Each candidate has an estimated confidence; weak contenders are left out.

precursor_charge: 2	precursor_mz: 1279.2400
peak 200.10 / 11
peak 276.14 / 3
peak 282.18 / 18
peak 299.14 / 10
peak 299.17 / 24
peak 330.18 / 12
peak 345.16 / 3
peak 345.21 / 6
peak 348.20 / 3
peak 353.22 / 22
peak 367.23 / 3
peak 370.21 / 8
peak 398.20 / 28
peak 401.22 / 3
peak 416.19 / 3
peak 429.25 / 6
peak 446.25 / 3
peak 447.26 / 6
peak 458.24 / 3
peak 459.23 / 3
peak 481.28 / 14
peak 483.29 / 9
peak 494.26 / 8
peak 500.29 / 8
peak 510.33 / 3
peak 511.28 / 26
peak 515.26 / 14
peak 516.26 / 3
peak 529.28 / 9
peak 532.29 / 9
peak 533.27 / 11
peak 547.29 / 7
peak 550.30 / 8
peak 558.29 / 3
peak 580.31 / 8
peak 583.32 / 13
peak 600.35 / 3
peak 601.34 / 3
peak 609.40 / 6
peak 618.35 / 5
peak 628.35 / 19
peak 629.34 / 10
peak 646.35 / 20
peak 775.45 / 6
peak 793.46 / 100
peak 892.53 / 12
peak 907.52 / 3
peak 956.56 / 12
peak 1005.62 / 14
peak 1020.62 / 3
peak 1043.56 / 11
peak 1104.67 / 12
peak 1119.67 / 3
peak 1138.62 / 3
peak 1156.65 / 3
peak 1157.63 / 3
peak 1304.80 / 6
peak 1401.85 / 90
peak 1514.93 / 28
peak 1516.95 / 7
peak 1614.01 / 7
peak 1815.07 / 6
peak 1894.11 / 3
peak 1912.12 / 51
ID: VAQFSLPSNVLPSLVLVPLHTTPK 0.99
Calculated mass: 2556.4679 Da
Precursor mass error: -1.0 ppm
Intensity explained: 74%
Protein match: Deoxyribonuclease-1-like 1 (DNASE1L1, P49184)
Protein positions: 129-152
Ions assigned:
  345.21 y3
  583.32 y5
  793.46 y7
  892.53 y8
  1005.62 y9
  1104.67 y10
  1304.80 y12
  1401.85 y13
  1514.93 y14
  1614.01 y15
  1815.07 y17
  1912.12 y18
  956.56 y18++
  299.17 b3
  533.27 b5
  646.35 b6
  1043.56 b10
  1156.65 b11
  775.45 y7-H2O
  1894.11 y18-H2O
  515.26 b5-H2O
  628.35 b6-H2O
  629.34 b6-NH3
  1138.62 b11-H2O
  200.10 internal-AQ
  276.14 internal-QF
  299.14 internal-PSN
  398.20 internal-PSNV
  510.33 internal-PSLVL
  511.28 internal-PSNVL
  550.30 internal-PLHTT
  609.40 internal-PSLVLV

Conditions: The biological material was derived from Homo sapiens. The method of fragmentation was HCD.